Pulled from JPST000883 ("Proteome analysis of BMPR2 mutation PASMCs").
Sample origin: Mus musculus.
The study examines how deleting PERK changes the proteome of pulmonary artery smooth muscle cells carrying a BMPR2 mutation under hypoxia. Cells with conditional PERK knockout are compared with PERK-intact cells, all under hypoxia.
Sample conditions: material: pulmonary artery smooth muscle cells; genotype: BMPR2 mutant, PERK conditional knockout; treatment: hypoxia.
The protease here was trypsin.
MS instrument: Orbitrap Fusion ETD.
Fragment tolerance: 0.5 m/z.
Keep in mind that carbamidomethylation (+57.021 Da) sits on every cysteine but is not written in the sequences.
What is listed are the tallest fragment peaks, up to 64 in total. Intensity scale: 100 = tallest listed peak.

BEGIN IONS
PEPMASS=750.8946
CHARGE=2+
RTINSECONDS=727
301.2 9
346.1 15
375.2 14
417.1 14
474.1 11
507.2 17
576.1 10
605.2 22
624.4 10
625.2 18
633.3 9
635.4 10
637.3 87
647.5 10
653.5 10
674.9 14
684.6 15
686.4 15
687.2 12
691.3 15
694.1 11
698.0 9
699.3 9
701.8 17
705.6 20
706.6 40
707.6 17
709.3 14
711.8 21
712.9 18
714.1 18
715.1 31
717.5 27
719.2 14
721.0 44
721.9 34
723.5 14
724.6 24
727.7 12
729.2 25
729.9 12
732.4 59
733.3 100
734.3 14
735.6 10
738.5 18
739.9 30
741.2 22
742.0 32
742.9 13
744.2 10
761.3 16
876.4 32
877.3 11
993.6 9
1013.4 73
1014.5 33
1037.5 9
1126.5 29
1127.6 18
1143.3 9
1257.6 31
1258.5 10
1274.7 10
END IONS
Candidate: VKFIHDQTSSNPK, probability 99%
Formula: C66H105N19O21; Precursor mass error: +0.9 ppm; Bonds covered: 7 of 12; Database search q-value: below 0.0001; Protein: Tricarboxylate transport protein, mitochondrial (Slc25a1, Q8JZU2); Species: Mus musculus; Observed mass: 1499.775 Da; Residues whose order the peaks leave open: V1-K2, T8-N11, P12-K13
Identified fragments:
y6 633.3
y7 761.3
y8 876.4
y9 1013.4
y9 2+ 507.2
y10 1126.5
y11 2+ 637.3
b3 375.2
b5 625.2
b11 1257.6
prec-H2O 2+ 742.0
y8 M+1 877.3
y9 M+1 1014.5
y10 M+1 1127.6
b11 M+1 1258.5